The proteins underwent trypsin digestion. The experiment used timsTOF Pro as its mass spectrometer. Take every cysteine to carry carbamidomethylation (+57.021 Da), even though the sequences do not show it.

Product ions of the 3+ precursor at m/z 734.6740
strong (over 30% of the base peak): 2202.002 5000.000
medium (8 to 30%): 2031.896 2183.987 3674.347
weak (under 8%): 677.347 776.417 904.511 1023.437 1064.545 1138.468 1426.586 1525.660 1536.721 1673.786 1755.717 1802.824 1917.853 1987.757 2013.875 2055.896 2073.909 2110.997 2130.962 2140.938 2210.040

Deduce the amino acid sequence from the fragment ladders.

The 3+ precursor ion, m/z 734.6740, has neutral mass 2201.000 Da.

From a start of water plus a proton (19.018), the y ions read from the C-terminal end:
y 677.347: +658.329 = residues not identified by this step
y 776.417: +99.070 = V
y 904.511: +128.094 = K
y 1064.545: +160.034 = C(+57.02)
y 1536.721: +472.176 = residues not identified by this step
y 1673.786: +137.065 = H
y 1802.824: +129.038 = E
y 1917.853: +115.029 = D
y 2031.896: +114.043 = N
y 2130.962: +99.066 = V
From the last y ion to the intact peptide (MH+): 71.05 = A

b series from the N-terminal end, starting value H+ (1.007):
b 1023.437: +1022.430 = residues not identified by this step
b 1138.468: +115.031 = D
b 1426.586: +288.118 = a gap (could be C(+57.02) + K, in either order)
b 1525.660: +99.074 = V
b 1755.717: +230.057 = a gap consistent with D + D
b 2055.896: +300.179 = residues not identified by this step
Gap between the last b ion and the whole peptide (MH+, less water): 128.10 = K

Joining the ladders at b 1023.437 and y 1536.721: 357.14 = residues not identified by this step

From these steps alone: AVNDEH[357.14]DCKV[230.057][300.179]K.

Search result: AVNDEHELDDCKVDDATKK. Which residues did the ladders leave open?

357.14 = ELD (calculated 357.154)
230.057 = DD (calculated 230.054)
300.179 = ATK (calculated 300.180)
Its calculated mass is 2200.991 Da, and the precursor gives 2201.000.

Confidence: very high, 99%
Fragment ions: 677.347: y6, 776.417: y7, 904.511: y8, 1023.437: b9, 1064.545: y9, 1138.468: b10, 1426.586: b12, 1525.660: b13, 1536.721: y13, 1673.786: y14, 1755.717: b15, 1802.824: y15, 1917.853: y16, 2013.875: y17-H2O, 2031.896: y17, 2055.896: b18, 2130.962: y18, 2202.002: p